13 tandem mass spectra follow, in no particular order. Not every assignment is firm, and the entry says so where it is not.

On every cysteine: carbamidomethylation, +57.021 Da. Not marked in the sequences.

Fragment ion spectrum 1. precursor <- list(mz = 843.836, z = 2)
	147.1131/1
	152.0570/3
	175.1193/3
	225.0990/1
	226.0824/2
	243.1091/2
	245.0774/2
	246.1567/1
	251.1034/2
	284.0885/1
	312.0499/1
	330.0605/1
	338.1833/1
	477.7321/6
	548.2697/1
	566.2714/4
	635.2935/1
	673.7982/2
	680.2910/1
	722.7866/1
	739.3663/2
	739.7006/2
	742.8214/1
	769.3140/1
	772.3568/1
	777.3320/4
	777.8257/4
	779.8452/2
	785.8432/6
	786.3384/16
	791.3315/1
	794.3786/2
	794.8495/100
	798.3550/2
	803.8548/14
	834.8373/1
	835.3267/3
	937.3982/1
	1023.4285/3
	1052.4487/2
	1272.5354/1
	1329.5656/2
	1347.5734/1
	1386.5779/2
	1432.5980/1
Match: NQGGYDRYS[Phospho]GGNYR
Confidence: 0.99
Mods: phosphorylation on S9
Explained intensity: 62%
Observed mass: 1685.657 Da
Peak labels: 175.1193 -> y1 | 338.1833 -> y2 | 566.2714 -> y5 | 722.7866 -> y12++ | 243.1091 -> b2 | 635.2935 -> y6-H3PO4 | 798.3550 -> y7-H3PO4 | 477.7321 -> y8-H3PO4++ | 673.7982 -> y12-H3PO4++ | 225.0990 -> b2-H2O | 226.0824 -> b2-NH3 | 1023.4285 -> b9-H3PO4 | 794.8495 -> parent-H3PO4++ | 834.8373 -> parent-H2O++ | 835.3267 -> parent-NH3++

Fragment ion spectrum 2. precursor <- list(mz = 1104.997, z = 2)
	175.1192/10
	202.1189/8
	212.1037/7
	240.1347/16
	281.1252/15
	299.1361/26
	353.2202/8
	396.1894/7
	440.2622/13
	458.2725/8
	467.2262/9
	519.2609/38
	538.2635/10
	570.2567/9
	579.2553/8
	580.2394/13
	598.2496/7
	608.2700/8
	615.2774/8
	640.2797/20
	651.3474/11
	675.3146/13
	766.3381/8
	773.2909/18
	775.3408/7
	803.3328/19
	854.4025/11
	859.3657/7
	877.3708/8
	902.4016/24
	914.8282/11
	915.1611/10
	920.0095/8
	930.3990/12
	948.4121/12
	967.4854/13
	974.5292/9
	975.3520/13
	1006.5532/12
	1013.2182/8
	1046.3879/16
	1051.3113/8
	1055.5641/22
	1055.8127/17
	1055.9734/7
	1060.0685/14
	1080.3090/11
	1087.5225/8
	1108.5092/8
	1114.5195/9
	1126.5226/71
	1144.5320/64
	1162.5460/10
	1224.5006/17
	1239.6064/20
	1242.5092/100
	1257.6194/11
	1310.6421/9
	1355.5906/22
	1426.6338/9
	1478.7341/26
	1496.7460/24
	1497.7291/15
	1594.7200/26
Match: unknown
Observed mass: 2207.979 Da

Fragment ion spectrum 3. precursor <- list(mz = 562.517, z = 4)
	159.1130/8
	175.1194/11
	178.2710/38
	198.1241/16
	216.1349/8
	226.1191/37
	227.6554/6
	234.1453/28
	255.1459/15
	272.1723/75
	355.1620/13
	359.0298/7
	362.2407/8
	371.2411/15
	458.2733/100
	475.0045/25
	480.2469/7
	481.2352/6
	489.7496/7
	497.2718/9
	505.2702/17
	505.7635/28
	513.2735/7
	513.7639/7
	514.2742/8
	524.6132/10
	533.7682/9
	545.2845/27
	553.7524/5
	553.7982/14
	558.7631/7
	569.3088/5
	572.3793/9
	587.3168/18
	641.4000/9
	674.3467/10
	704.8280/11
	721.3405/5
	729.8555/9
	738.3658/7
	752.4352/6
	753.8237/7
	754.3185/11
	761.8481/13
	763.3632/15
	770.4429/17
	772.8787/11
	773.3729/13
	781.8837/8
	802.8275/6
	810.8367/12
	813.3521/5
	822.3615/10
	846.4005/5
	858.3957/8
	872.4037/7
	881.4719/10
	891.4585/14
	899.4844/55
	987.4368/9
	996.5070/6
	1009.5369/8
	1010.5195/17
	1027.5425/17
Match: KKEIQNGNLHES[Phospho]DSESVPR
Confidence: 0.85
Other contenders: KKEIQNGNLHESDS[Phospho]ESVPR - 0.15
Mods: phosphorylation on S12
Explained intensity: 37%
Observed mass: 2246.039 Da
Peak labels (first sequence): 175.1194 -> y1 | 272.1723 -> y2 | 371.2411 -> y3 | 458.2733 -> y4 | 587.3168 -> y5 | 674.3467 -> y6 | 753.8237 -> y13++ | 810.8367 -> y14++ | 255.1459 -> y2-NH3 | 569.3088 -> y5-H2O | 858.3957 -> y8-H3PO4 | 987.4368 -> y9-H3PO4 | 704.8280 -> y13-H3PO4++ | 761.8481 -> y14-H3PO4++ | 738.3658 -> b13-H3PO4++ | 781.8837 -> b14-H3PO4++ | 822.3615 -> b14-NH3++ | 846.4005 -> b15-H3PO4++ | 754.3185 -> y13++ 13C

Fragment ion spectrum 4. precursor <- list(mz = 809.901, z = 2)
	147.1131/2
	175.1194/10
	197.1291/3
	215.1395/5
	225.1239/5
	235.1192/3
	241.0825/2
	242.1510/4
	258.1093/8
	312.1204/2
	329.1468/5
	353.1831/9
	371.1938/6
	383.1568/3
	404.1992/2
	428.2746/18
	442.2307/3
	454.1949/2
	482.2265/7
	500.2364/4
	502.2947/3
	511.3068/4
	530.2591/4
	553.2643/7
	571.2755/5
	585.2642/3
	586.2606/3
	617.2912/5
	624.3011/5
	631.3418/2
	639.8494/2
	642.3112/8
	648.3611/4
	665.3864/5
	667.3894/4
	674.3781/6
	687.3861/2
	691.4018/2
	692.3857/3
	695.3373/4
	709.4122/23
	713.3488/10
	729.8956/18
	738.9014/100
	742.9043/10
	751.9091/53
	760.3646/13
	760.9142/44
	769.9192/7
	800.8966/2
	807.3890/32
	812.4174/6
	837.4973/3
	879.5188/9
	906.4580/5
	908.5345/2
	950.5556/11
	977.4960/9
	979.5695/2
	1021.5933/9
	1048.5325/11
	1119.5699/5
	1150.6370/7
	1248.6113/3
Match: ELQEAAAVPTT[Phospho]PRR
Confidence: 0.85
Other contenders: ELQEAAAVPT[Phospho]TPRR - 0.15
Mods: phosphorylation on T11
Explained intensity: 53%
Observed mass: 1617.787 Da
Peak labels (first sequence): 175.1194 -> y1 | 428.2746 -> y3 | 807.3890 -> y6 | 906.4580 -> y7 | 977.4960 -> y8 | 1048.5325 -> y9 | 1119.5699 -> y10 | 1248.6113 -> y11 | 371.1938 -> b3 | 500.2364 -> b4 | 571.2755 -> b5 | 642.3112 -> b6 | 713.3488 -> b7 | 812.4174 -> b8 | 511.3068 -> y4-H3PO4 | 709.4122 -> y6-H3PO4 | 879.5188 -> y8-H3PO4 | 950.5556 -> y9-H3PO4 | 1021.5933 -> y10-H3PO4 | 1150.6370 -> y11-H3PO4 | 639.8494 -> y12-H3PO4++ | 225.1239 -> b2-H2O | 353.1831 -> b3-H2O | 482.2265 -> b4-H2O | 553.2643 -> b5-H2O | 624.3011 -> b6-H2O | 695.3373 -> b7-H2O | 215.1395 -> a2 | 760.9142 -> parent-H3PO4++ | 800.8966 -> parent-H2O++ | 197.1291 -> int VP | 242.1510 -> int LQ | 258.1093 -> int QE | 329.1468 -> int QEA | 442.2307 -> int LQEA

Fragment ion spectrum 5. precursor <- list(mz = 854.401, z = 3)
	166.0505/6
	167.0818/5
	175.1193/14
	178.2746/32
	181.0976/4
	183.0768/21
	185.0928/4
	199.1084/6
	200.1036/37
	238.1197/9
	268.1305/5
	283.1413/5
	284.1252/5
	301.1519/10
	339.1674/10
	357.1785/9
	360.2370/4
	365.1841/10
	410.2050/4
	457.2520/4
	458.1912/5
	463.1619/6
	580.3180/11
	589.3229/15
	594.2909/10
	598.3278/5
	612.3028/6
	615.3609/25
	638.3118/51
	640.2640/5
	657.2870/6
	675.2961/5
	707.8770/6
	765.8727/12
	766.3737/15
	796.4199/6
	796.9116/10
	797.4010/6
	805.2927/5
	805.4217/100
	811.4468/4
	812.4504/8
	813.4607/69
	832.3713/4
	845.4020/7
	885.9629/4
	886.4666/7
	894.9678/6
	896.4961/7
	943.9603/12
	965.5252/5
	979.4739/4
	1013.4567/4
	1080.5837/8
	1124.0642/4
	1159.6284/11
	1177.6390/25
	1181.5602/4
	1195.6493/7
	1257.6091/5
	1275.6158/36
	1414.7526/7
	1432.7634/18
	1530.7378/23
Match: unidentified
Observed mass: 2560.181 Da

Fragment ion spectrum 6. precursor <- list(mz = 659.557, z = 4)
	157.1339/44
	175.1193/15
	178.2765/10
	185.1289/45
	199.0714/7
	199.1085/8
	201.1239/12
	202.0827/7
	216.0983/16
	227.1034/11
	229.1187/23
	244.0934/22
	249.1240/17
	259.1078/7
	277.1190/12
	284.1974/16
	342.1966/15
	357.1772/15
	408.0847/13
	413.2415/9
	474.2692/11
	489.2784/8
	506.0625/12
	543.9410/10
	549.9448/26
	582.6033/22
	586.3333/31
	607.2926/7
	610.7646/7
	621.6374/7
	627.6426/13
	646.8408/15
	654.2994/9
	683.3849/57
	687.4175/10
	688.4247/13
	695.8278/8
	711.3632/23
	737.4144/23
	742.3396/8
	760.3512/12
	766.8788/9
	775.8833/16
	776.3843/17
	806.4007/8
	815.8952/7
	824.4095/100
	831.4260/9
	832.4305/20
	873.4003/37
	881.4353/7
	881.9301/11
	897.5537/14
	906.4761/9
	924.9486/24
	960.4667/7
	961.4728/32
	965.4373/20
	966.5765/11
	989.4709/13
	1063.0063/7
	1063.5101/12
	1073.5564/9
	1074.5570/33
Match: ALVEFESNPEETREPGS[Phospho]PPSVQR
Confidence: 0.95
Mods: phosphorylation on S17
Explained intensity: 62%
Observed mass: 2634.199 Da
Peak labels: 175.1193 -> y1 | 489.2784 -> y4 | 586.3333 -> y5 | 683.3849 -> y6 | 342.1966 -> y6++ | 695.8278 -> y12++ | 760.3512 -> y13++ | 873.4003 -> y15++ | 582.6033 -> y15+++ | 185.1289 -> b2 | 284.1974 -> b3 | 413.2415 -> b4 | 776.3843 -> b7 | 906.4761 -> y9-H3PO4 | 646.8408 -> y12-H3PO4++ | 711.3632 -> y13-H3PO4++ | 775.8833 -> y14-H3PO4++ | 824.4095 -> y15-H3PO4++ | 881.4353 -> y16-H3PO4++ | 924.9486 -> y17-H3PO4++ | 989.4709 -> y18-H3PO4++ | 1063.0063 -> y19-H3PO4++ | 157.1339 -> a2 | 199.1085 -> int PE-CO | 201.1239 -> int VE-CO | 202.0827 -> int SN | 227.1034 -> int PE | 229.1187 -> int VE | 249.1240 -> int EF-CO | 259.1078 -> int EF-H2O | 277.1190 -> int EF | 742.3396 -> int PEETRE | 881.9301 -> y16-H3PO4++ 13C | 1063.5101 -> y19-H3PO4++ 13C

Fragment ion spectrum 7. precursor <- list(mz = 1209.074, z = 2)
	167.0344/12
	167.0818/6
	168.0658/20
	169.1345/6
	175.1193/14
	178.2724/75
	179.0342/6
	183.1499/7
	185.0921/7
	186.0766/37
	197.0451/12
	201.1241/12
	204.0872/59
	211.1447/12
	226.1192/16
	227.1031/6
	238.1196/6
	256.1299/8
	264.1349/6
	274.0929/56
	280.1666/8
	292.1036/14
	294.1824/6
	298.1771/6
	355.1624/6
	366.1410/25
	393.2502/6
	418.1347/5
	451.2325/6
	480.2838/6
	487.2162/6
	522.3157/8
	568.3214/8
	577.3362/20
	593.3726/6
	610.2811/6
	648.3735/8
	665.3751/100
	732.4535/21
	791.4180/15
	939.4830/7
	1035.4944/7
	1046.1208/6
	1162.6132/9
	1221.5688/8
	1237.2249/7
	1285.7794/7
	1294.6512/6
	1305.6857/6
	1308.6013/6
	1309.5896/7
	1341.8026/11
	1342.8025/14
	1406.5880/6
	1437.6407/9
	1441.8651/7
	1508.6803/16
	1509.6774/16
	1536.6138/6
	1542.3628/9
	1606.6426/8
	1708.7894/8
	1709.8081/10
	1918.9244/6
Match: LSLSPISLAESWEDGS[Phospho]PPPQAR
Confidence: 0.99
Mods: phosphorylation on S16
Explained intensity: 32%
Observed mass: 2416.133 Da
Peak labels: 175.1193 -> y1 | 568.3214 -> y5 | 665.3751 -> y6 | 1406.5880 -> y12 | 201.1241 -> b2 | 791.4180 -> y8-H3PO4 | 1035.4944 -> y10-H3PO4 | 1221.5688 -> y11-H3PO4 | 1308.6013 -> y12-H3PO4 | 1437.6407 -> y13-H3PO4 | 1508.6803 -> y14-H3PO4 | 1708.7894 -> y16-H3PO4 | 1918.9244 -> y18-H3PO4 | 480.2838 -> b5-H2O | 593.3726 -> b6-H2O | 280.1666 -> int LSP-H2O | 298.1771 -> int LSP | 1309.5896 -> y12-H3PO4 13C | 1509.6774 -> y14-H3PO4 13C | 1709.8081 -> y16-H3PO4 13C

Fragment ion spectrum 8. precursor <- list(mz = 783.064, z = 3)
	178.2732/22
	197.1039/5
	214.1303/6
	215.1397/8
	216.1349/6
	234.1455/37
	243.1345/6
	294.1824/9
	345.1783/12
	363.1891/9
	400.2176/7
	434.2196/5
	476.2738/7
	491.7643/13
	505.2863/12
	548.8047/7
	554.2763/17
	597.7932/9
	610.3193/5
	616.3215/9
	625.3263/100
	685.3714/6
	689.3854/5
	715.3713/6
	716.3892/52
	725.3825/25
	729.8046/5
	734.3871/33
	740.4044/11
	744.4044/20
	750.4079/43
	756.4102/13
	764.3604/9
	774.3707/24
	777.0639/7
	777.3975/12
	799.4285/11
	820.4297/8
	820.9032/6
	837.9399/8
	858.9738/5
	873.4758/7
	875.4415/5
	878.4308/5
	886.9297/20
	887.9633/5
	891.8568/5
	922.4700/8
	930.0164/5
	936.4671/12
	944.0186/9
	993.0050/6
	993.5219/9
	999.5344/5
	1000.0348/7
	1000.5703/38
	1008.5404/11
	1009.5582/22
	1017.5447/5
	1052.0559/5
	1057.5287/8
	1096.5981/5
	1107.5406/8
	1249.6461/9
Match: GRLPNNSSRPST[Phospho]PTINVLESK
Confidence: 0.60
Other contenders: GRLPNNSSRPS[Phospho]TPTINVLESK - 0.35
Observed mass: 2346.170 Da
Peak labels (first sequence): 234.1455 -> y2 | 363.1891 -> y3 | 476.2738 -> y4 | 689.3854 -> y6 | 1000.5703 -> y9 | 214.1303 -> b2 | 491.7643 -> b9++ | 886.9297 -> b16++ | 936.4671 -> b17++ | 993.0050 -> b18++ | 1057.5287 -> b19++ | 216.1349 -> y2-H2O | 345.1783 -> y3-H2O | 799.4285 -> y15-H3PO4++ | 1096.5981 -> y20-H3PO4++ | 197.1039 -> b2-NH3 | 1249.6461 -> b12-H3PO4 | 625.3263 -> b12-H3PO4++ | 764.3604 -> b14-H2O++ | 820.9032 -> b15-H2O++ | 837.9399 -> b16-H3PO4++ | 944.0186 -> b18-H3PO4++ | 1008.5404 -> b19-H3PO4++ | 1052.0559 -> b20-H3PO4++ | 750.4079 -> parent-H3PO4+++ | 777.0639 -> parent-H2O+++ | 777.3975 -> parent-NH3+++ | 215.1397 -> int TI | 243.1345 -> int LE | 993.5219 -> b18++ 13C

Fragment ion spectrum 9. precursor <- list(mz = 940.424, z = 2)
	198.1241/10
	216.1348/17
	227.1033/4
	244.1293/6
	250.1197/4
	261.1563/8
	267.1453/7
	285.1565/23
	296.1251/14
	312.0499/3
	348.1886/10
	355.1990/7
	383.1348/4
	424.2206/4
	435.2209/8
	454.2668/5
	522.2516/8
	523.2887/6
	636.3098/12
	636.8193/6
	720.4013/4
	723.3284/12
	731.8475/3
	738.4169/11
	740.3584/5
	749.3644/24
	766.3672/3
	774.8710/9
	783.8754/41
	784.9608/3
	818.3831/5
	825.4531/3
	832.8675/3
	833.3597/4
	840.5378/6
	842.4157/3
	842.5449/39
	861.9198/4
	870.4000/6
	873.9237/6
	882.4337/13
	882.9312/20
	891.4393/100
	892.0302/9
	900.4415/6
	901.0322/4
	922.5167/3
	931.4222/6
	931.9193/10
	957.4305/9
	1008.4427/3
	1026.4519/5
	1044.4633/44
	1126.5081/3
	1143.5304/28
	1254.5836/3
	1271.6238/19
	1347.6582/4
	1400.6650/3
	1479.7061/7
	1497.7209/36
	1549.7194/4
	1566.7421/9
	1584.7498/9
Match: SKS[Phospho]PEKVSSFSNSSSNK
Confidence: 0.99
Mods: phosphorylation on S3
Explained intensity: 71%
Observed mass: 1878.833 Da
Peak labels: 261.1563 -> y2 | 348.1886 -> y3 | 435.2209 -> y4 | 522.2516 -> y5 | 723.3284 -> y7 | 870.4000 -> y8 | 957.4305 -> y9 | 1044.4633 -> y10 | 1143.5304 -> y11 | 1271.6238 -> y12 | 1400.6650 -> y13 | 1497.7209 -> y14 | 749.3644 -> y14++ | 832.8675 -> y15++ | 216.1348 -> b2 | 383.1348 -> b3 | 244.1293 -> y2-NH3 | 1026.4519 -> y10-H2O | 1126.5081 -> y11-NH3 | 1479.7061 -> y14-H2O | 740.3584 -> y14-H2O++ | 1566.7421 -> y15-H3PO4 | 783.8754 -> y15-H3PO4++ | 198.1241 -> b2-H2O | 285.1565 -> b3-H3PO4 | 738.4169 -> b7-H3PO4 | 818.3831 -> b7-H2O | 825.4531 -> b8-H3PO4 | 1347.6582 -> b13-H3PO4 | 891.4393 -> parent-H3PO4++ | 931.4222 -> parent-H2O++ | 931.9193 -> parent-NH3++ | 227.1033 -> int PE | 355.1990 -> int PEK | 454.2668 -> int PEKV | 833.3597 -> y15++ 13C

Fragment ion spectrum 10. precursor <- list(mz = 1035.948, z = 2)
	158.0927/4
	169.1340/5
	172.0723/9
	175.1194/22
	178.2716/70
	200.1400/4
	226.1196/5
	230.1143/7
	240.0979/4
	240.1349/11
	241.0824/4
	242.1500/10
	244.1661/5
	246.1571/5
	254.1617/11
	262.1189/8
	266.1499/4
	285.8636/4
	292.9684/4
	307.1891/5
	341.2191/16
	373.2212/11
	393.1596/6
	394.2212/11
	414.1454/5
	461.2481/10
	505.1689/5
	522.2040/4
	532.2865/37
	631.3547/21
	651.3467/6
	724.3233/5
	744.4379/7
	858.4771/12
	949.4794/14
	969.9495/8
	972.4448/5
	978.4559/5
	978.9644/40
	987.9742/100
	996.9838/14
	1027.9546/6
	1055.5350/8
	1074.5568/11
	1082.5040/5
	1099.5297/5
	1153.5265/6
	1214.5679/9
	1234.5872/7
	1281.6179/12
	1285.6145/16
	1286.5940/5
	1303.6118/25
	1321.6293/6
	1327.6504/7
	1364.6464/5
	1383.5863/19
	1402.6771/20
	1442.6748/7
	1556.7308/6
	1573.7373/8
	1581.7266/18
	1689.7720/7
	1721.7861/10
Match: GNIDGNVS[Phospho]CSENLVANTAR
Confidence: 0.99
Mods: phosphorylation on S8
Explained intensity: 28%
Observed mass: 2069.881 Da
Peak labels: 175.1194 -> y1 | 246.1571 -> y2 | 461.2481 -> y4 | 532.2865 -> y5 | 631.3547 -> y6 | 744.4379 -> y7 | 858.4771 -> y8 | 1074.5568 -> y10 | 1234.5872 -> y11 | 172.0723 -> b2 | 158.0927 -> y1-NH3 | 1303.6118 -> y12-H3PO4 | 1383.5863 -> y12-H2O | 1402.6771 -> y13-H3PO4 | 1573.7373 -> y15-H3PO4

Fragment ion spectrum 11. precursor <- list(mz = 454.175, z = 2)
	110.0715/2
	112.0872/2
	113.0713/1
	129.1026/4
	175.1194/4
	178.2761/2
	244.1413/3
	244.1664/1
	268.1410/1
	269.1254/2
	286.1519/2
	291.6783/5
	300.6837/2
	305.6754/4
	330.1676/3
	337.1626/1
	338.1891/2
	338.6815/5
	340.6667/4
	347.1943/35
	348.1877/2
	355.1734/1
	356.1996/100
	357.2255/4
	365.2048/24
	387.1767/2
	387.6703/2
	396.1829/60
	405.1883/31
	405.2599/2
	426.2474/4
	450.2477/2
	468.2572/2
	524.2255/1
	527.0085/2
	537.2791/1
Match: no peptide assigned
Observed mass: 906.335 Da

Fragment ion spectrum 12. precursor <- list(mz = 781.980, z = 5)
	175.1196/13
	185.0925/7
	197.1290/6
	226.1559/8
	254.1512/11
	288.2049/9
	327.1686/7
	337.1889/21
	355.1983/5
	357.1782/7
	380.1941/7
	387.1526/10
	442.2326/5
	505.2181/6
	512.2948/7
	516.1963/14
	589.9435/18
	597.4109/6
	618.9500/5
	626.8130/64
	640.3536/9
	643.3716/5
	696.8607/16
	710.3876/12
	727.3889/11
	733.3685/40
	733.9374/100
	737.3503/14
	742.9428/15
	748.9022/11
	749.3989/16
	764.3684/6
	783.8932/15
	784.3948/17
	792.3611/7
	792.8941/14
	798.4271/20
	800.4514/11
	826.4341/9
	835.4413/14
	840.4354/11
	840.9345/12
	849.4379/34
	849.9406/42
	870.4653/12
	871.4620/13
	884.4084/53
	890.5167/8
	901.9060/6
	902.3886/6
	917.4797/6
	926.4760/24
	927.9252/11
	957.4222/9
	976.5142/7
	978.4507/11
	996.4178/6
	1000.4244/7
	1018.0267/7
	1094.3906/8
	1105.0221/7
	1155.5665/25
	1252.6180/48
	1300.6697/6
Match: unknown
Observed mass: 3904.864 Da

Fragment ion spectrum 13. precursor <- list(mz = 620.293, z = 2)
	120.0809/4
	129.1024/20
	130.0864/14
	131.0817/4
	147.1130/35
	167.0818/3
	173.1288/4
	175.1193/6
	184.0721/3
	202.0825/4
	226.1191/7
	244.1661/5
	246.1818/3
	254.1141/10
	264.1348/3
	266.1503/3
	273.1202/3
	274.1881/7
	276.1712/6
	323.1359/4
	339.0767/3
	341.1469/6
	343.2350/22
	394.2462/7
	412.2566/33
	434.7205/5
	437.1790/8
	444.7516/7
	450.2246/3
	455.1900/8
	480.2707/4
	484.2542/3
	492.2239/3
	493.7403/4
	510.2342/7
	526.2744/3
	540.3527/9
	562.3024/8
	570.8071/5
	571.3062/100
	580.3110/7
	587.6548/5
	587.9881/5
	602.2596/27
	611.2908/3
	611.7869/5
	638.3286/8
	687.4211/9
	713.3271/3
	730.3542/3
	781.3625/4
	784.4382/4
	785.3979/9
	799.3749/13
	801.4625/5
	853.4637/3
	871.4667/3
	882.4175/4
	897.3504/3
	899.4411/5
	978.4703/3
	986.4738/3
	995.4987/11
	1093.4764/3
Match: unknown
Observed mass: 1238.571 Da

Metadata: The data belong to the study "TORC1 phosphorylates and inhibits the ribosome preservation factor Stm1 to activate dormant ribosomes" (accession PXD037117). The study's record names Saccharomyces cerevisiae and Homo sapiens. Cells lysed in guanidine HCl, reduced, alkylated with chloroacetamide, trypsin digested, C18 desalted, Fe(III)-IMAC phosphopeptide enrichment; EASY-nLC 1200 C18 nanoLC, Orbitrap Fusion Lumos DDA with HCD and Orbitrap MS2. MS/MS acquired on Orbitrap Fusion Lumos.